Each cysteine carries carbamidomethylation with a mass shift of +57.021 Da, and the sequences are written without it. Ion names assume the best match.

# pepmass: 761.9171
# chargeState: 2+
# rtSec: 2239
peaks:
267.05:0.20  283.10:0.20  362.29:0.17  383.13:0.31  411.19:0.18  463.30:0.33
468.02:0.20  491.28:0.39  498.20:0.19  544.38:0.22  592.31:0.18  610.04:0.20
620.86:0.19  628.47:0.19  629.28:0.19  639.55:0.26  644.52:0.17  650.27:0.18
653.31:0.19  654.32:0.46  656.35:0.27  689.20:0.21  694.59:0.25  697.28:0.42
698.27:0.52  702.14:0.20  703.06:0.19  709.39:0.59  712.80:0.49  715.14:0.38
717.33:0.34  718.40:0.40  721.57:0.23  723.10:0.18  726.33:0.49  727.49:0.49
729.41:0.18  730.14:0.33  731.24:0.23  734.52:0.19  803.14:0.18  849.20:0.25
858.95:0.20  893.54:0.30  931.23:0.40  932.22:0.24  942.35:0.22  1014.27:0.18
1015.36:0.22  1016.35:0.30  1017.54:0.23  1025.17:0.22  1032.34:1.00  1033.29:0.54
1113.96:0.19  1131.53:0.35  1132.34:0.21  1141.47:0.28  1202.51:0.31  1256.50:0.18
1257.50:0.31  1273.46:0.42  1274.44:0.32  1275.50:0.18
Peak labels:
y3: 383.13
b5: 491.28
y4: 498.20
b6: 592.31
y6: 654.32
y8: 931.23
y8 iso1: 932.22
y9-NH3: 1015.36
y9: 1032.34
y9 iso1: 1033.29
y10: 1131.53
y10 iso1: 1132.34
y11: 1202.51
y12-NH3: 1256.50
y12: 1273.46
y12 iso1: 1274.44
Hits:
1) K(+8.01)LAAVTYNGVDNNK(+8.01), near certain
Calculated monoisotopic mass: 1521.8122 Da | Precursor error: +4.9 ppm | Explained intensity: 31% | Bond coverage: 8 of 13 | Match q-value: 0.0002 | Protein match: Septin-7 (SEPTIN7, Q16181) | Location: 313-326 | Organism: Homo sapiens | Precursor neutral mass: 1521.820 Da | Stretches of unproven order: K1-L2, Y7-N8, G9-V10, N12-K14

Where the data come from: Derived from Homo sapiens. Experimental condition: strain: RPE-1; material: cell lysate; extract: GFP nanotrap immunoprecipitation; silac channels: GFP (light), GFP-SNX3 (medium), GFP-SNX12 (heavy). Peptides were produced with trypsin as the protease. The mass spectrometer used was LTQ Orbitrap Velos, with CID as the fragmentation method. The fragment scans are low resolution (about ±0.5 m/z).